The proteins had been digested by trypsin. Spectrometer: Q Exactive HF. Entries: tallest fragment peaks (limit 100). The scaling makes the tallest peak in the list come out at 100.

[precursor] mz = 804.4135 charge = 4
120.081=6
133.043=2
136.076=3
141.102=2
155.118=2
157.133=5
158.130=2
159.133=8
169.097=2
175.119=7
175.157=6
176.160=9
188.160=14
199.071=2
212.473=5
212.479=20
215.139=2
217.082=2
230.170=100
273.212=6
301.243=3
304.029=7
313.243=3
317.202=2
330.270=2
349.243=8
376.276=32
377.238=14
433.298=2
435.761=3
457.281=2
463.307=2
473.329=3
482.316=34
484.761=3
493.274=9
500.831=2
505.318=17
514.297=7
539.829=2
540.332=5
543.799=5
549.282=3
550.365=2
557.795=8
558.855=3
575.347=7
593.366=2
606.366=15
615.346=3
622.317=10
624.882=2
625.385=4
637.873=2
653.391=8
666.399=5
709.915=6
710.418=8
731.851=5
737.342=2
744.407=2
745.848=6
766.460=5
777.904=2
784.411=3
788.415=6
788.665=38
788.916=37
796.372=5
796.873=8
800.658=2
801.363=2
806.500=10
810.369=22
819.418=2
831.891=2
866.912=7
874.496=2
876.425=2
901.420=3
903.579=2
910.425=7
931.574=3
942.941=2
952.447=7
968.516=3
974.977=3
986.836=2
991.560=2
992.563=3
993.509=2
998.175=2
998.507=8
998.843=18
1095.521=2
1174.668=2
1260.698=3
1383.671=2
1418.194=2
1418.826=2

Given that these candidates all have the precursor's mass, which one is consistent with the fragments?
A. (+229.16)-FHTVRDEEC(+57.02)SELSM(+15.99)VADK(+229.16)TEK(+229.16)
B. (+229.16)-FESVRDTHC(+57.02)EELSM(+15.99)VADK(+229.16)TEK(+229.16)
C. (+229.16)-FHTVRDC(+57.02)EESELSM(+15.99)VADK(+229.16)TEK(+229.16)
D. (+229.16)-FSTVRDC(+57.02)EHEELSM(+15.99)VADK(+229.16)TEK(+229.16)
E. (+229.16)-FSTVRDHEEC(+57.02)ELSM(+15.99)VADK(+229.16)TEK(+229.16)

(+229.16)-FHTVRDEEC(+57.02)SELSM(+15.99)VADK(+229.16)TEK(+229.16), option A. Counting the matched b and y ions gives 18 for A, 12 for B, 16 for C, 12 for D and 12 for E.

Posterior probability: 99%
Peak identities:
120.081,imm. F
133.043,imm. C(cam)
230.170,intact tag
349.243,a1+
376.276,y1+
377.238,b1+
435.761,b5++
482.316,y4++
484.761,b6-NH3++
493.274,b6++
505.318,y2+
514.297,b2+
539.829,y5++
549.282,b7-NH3++
557.795,b7++
575.347,y6++
606.366,y3+
615.346,b3+
622.317,b8++
624.882,y7++
737.342,b10-NH3++
745.848,b10++
788.415,prec-CH4SO++++
801.363,b11-H2O++
810.369,b11++
866.912,b12++
901.420,b13-H2O++
910.425,b13++
968.516,b6-NH3+
1418.826,y9-CH4SO+